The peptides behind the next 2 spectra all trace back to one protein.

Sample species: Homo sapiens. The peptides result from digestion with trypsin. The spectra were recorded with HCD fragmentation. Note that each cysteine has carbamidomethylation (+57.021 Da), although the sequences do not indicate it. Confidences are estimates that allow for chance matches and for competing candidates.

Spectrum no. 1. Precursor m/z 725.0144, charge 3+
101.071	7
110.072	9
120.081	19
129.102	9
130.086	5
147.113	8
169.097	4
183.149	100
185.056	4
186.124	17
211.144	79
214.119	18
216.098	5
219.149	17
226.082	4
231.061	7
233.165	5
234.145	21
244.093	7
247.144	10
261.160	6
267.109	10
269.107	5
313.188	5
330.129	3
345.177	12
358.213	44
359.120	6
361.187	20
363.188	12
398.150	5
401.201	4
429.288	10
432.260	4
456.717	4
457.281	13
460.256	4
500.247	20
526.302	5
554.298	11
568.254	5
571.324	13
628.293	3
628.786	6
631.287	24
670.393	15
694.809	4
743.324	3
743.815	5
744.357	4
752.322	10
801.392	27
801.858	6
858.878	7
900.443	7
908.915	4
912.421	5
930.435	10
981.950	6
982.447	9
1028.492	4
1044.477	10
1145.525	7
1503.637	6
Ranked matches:
* PLFVNVN(+0.98)DQTNEGIMHESK 98%
Marked peaks: [(183.149, "a2"), (211.144, "b2"), (358.213, "b3"), (801.392, "y7"), (631.287, "y5"), (234.145, "y2"), (500.247, "y4"), (361.187, "internal-FVN"), (120.081, "Imm-F"), (214.119, "internal-VN"), (186.124, "internal-VN-CO"), (219.149, "internal-FV-CO"), (670.393, "b6"), (571.324, "b5"), (457.281, "b4"), (345.177, "y3-H2O"), (363.188, "y3"), (554.298, "b5-NH3"), (1044.477, "y9"), (930.435, "y8"), (752.322, "y13++"), (247.144, "internal-FV"), (429.288, "a4"), (267.109, "internal-HE"), (982.447, "y17++ isotope"), (129.102, "y1-H2O"), (110.072, "Imm-H"), (147.113, "y1"), (900.443, "b8"), (244.093, "internal-DQ"), (858.878, "y15++"), (231.061, "internal-N(+0.98)D"), (101.071, "Imm-Q"), (1145.525, "y10"), (1503.637, "y13"), (628.786, "y11-NH3++"), (801.858, "y14++"), (981.950, "y17++"), (359.120, "internal-N(+0.98)DQ"), (261.160, "internal-LF"), (398.150, "internal-MHE"), (743.815, "y13-NH3++"), (216.098, "internal-TN"), (269.107, "internal-MH"), (313.188, "internal-VNV"), (912.421, "y8-H2O"), (233.165, "internal-LF-CO"), (130.086, "y1-NH3"), (694.809, "y12++"), (460.256, "internal-FVNV"), (401.201, "y7++"), (456.717, "y8-H2O++"), (628.293, "y11-H2O++"), (743.324, "y13-H2O++"), (330.129, "internal-VN(+0.98)D")]

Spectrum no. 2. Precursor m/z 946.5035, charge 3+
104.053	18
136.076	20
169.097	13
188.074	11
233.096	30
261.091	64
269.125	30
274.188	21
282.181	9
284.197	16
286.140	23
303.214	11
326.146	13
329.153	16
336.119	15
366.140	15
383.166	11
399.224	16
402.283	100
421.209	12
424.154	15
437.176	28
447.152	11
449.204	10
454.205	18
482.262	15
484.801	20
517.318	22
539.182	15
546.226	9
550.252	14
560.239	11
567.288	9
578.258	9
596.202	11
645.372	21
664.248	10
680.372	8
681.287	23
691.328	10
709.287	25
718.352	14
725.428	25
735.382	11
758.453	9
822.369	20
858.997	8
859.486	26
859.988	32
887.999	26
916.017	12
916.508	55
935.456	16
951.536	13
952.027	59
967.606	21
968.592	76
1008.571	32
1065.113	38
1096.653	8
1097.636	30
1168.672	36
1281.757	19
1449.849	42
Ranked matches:
* MEYDGILIAGGPGNPALAEPLIQN(+0.98)VRK 98%
Marked peaks: [(402.283, "y3"), (968.592, "y8"), (261.091, "b2"), (952.027, "y19++"), (916.508, "y18++"), (1449.849, "y13"), (1065.113, "y21++"), (1168.672, "y10"), (1008.571, "y20++"), (859.988, "y16++ isotope"), (1097.636, "y9"), (233.096, "a2"), (269.125, "internal-PGN"), (887.999, "y17++"), (859.486, "y16++"), (709.287, "b6"), (725.428, "y13++"), (286.140, "internal-DGI"), (517.318, "y4"), (645.372, "y5"), (136.076, "Imm-Y"), (484.801, "y8++"), (822.369, "b7"), (1281.757, "y11"), (104.053, "Imm-M"), (399.224, "internal-DGIL"), (935.456, "b8"), (284.197, "internal-GIL"), (336.119, "internal-YDG"), (482.262, "internal-PALAE"), (424.154, "b3"), (539.182, "b4"), (169.097, "internal-PA"), (326.146, "internal-GPGN"), (596.202, "b5"), (303.214, "y2"), (449.204, "internal-YDGI"), (282.181, "internal-PAL"), (758.453, "y6")]

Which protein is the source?
Carbamoyl-phosphate synthase [ammonia], mitochondrial (CPS1, P31327).

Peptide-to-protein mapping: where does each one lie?
MEYDGILIAGGPGNPALAEPLIQNVRK (254-280), PLFVNVNDQTNEGIMHESK (351-369).

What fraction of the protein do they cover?
Coverage 3% (46/1500 residues).